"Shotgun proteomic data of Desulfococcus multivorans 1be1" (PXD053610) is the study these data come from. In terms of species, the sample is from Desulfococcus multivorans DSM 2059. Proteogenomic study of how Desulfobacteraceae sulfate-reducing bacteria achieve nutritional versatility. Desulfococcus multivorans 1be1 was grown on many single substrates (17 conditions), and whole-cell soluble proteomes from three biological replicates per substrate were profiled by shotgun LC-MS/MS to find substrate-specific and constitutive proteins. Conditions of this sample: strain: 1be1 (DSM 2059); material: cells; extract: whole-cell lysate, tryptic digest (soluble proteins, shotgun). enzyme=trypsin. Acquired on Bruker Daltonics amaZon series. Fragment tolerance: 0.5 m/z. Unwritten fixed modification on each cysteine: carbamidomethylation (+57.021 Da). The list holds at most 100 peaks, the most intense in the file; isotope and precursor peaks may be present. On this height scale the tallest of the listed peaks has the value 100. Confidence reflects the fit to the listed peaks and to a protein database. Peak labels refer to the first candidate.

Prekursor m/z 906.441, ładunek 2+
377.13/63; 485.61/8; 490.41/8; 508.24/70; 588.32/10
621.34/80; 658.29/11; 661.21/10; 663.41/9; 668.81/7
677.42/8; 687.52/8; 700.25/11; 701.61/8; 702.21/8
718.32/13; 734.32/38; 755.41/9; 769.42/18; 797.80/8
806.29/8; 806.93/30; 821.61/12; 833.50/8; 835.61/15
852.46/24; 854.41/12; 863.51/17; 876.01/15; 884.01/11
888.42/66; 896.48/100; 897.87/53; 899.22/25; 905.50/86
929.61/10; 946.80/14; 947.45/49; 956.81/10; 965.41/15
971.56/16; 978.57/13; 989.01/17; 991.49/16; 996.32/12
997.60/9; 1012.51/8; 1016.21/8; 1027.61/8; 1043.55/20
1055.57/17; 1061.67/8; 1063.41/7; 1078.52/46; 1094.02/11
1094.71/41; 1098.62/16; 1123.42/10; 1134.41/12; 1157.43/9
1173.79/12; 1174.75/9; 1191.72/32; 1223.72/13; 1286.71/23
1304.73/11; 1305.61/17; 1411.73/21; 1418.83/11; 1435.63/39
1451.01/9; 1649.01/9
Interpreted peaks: y3 = 377.13, y4 = 508.24, y5 = 621.34, y6 = 734.32, y7 = 833.50, y8 = 947.45, y9 = 1094.71, y10 = 1223.72, y12 = 1411.73, y14^2+ = 806.29, b7 = 718.32, b10 = 1078.52, b11 = 1191.72, b12 = 1304.73, b13 = 1435.63, y4-H2O = 490.41, y8-H2O = 929.61, b7-H2O = 700.25, b12-H2O = 1286.71, b13-NH3 = 1418.83, precursor-H2O^2+ = 897.87
Best match: TVAETSEFNVILMTEK
Conf.: very strong, 99%
Chemical formula: C79H130N18O28S; Calculated monoisotopic mass: 1810.9023 Da; Protein match: CO dehydrogenase/acetyl-CoA synthase delta subunit, TIM barrel (dsmv_0561, S7TGG6); Residues: 149-164; Organism: Desulfococcus multivorans; Neutral mass: 1810.867 Da